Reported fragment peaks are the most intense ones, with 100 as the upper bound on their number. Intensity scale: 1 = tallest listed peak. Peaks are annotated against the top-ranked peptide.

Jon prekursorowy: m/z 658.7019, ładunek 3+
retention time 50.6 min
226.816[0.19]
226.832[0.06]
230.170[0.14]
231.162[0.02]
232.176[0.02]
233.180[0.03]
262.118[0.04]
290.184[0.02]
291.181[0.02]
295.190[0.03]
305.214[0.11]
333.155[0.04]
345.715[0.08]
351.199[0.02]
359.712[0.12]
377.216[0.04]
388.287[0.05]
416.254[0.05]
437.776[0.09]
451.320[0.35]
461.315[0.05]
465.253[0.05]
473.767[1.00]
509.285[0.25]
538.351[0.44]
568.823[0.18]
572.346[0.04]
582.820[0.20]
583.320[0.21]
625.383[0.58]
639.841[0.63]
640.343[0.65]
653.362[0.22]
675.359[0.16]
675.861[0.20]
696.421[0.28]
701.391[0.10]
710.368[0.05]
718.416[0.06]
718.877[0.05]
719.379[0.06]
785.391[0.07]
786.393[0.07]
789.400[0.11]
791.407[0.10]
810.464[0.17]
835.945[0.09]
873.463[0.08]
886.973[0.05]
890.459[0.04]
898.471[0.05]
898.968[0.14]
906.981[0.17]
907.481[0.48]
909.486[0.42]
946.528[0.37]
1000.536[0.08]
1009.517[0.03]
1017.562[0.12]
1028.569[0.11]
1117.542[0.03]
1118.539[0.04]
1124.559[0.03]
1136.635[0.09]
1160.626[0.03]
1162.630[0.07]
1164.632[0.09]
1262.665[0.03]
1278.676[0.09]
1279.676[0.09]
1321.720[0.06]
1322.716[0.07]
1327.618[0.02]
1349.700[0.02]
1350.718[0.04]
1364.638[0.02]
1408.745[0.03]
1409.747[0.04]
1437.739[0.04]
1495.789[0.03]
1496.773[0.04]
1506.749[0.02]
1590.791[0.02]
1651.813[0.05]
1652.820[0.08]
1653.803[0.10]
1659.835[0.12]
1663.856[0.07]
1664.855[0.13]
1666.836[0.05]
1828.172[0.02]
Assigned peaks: 451.32 = y(1) | 538.35 = y(2) | 625.38 = y(3) | 696.42 = y(4) | 810.46 = y(5) | 1028.57 = y(7) | 461.32 = b(1) | 231.16 = b(1)^2+ | 295.19 = b(2)^2+ | 718.42 = b(3) | 359.71 = b(3)^2+ | 416.25 = b(4)^2+ | 946.53 = b(5) | 473.77 = b(5)^2+ | 1017.56 = b(6) | 509.29 = b(6)^2+ | 1164.63 = b(7) | 582.82 = b(7)^2+ | 1278.68 = b(8) | 639.84 = b(8)^2+ | 1349.70 = b(9) | 675.36 = b(9)^2+ | 718.88 = b(10)^2+ | 572.35 = b(2)-17 | 701.39 = b(3)-17 | 351.20 = b(3)-17^2+ | 465.25 = b(5)-17^2+ | 1000.54 = b(6)-17 | 710.37 = b(10)-17^2+ | 1506.75 = b(11)-17 | 1136.64 = a(7) | 1321.72 = a(9) | 262.12 = int FN | 333.16 = int AFN | 305.21 = cleaved tag | 583.32 = b(7)^2+ 13C | 640.34 = b(8)^2+ 13C | 675.86 = b(9)^2+ 13C | 719.38 = b(10)^2+ 13C | 1279.68 = b(8) 13C | 1322.72 = a(9) 13C
Top candidate: [+304.2071]-RQEIDAFNASSK[+304.2071]
ID confidence: 99%
PTMs: a TMTpro tag on the N-terminus and a TMTpro tag on K12; Elemental formula: C73[13C]14H142N20[15N]4O27; Monoisotopic mass: 1973.0827 Da; Error: +0.6 ppm; Explained intensity: 63%; Bond coverage: 11 of 11; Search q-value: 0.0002; Protein match: Xanthine dehydrogenase, C-terminal subunit (xdhB, Q6MJY2); Species: Bdellovibrio bacteriovorus; Neutral mass: 1973.084 Da

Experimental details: The sample was prepared from Bdellovibrio bacteriovorus HD100. Sample conditions: strain: HD100 and K-12 MG1655; material: cell pellet; genotype: wild type; medium: Ca/HEPES buffer. Protease used: trypsin. The instrument used was Orbitrap Fusion Lumos.